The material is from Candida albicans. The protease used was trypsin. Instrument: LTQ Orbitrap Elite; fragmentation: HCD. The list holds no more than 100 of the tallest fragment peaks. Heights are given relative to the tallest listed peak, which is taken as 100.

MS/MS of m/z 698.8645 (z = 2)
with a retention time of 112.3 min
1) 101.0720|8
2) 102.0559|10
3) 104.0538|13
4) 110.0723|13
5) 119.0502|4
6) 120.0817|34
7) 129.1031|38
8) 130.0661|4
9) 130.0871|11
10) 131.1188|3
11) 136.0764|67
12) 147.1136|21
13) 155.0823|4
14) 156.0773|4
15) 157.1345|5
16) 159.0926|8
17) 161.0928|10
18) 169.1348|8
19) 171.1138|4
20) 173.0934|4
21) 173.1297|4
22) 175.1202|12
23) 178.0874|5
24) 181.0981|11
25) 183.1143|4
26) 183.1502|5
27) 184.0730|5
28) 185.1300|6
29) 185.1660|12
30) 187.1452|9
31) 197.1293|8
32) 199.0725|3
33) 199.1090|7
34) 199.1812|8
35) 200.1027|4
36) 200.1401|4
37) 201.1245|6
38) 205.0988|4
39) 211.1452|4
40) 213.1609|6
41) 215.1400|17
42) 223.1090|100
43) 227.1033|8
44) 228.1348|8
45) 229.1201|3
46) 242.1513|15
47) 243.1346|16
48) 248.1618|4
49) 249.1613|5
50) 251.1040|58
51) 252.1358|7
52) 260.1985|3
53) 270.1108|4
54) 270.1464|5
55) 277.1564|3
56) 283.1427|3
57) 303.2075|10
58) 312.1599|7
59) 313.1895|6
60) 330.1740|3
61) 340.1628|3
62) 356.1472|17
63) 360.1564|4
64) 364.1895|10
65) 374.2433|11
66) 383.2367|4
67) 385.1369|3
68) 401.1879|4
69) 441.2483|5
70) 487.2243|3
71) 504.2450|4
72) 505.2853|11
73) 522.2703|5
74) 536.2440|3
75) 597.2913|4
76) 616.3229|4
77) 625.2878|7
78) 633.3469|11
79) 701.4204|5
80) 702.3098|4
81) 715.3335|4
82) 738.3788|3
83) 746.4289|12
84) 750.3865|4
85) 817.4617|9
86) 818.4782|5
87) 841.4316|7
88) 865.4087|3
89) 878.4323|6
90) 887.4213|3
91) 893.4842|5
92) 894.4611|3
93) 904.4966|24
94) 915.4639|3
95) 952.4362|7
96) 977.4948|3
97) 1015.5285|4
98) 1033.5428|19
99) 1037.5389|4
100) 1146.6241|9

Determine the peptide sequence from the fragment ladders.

The precursor's neutral mass is 1395.714 Da, given m/z 698.8645 and charge 2+.

Reading from the C-terminal end, the y series starts at water plus a proton (19.018):
y1 147.1136: +128.0958 = K
y(n) 303.2075: +156.0939 = a gap consistent with R, or G + V
y(n) 374.2433: +71.0358 = A
y(n) 505.2853: +131.0420 = M
y(n) 633.3469: +128.0616 = Q
y(n) 746.4289: +113.0820 = L/I
y(n) 817.4617: +71.0328 = A
y(n) 904.4966: +87.0349 = S
y(n) 1033.5428: +129.0462 = E
y(n) 1146.6241: +113.0813 = L/I
Last y ion to whole peptide (MH+): 250.10 = a gap consistent with S + Y

b ladder as read from the N-terminus, with a proton (1.007) as the base:
b2 251.1040: +250.0967 = a gap consistent with S + Y
b3 364.1895: +113.0855 = L/I

That gives {250.0967}LESALQMA{156.0939}K; these steps do not settle the rest. Read L as L or I.

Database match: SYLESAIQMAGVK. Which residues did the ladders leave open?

250.0967 Da is SY, whose residues add up to 250.095.
156.0939 Da is GV, whose residues add up to 156.090.
Whole peptide: calculated 1395.707 Da, measured 1395.714.

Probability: 99%
Ion assignments: 223.1090 = a2, 136.0764 = Imm-Y, 251.1040 = b2, 129.1031 = y1-H2O, 904.4966 = y9, 147.1136 = y1, 1033.5428 = y10, 215.1400 = int LE-CO, 243.1346 = int LE, 242.1513 = int IQ, 104.0538 = Imm-M, 746.4289 = y7, 374.2433 = y4, 505.2853 = y5, 633.3469 = y6, 130.0871 = y1-NH3, 303.2075 = y3, 364.1895 = b3, 102.0559 = Imm-E, 1146.6241 = y11, 817.4617 = y8, 101.0720 = Imm-Q, 228.1348 = int AGV, 185.1300 = int AI, 313.1895 = int AIQ, 249.1613 = int YL-CO, 157.1345 = int AI-CO, 1015.5285 = y10-H2O, 616.3229 = y6-NH3, 277.1564 = int YL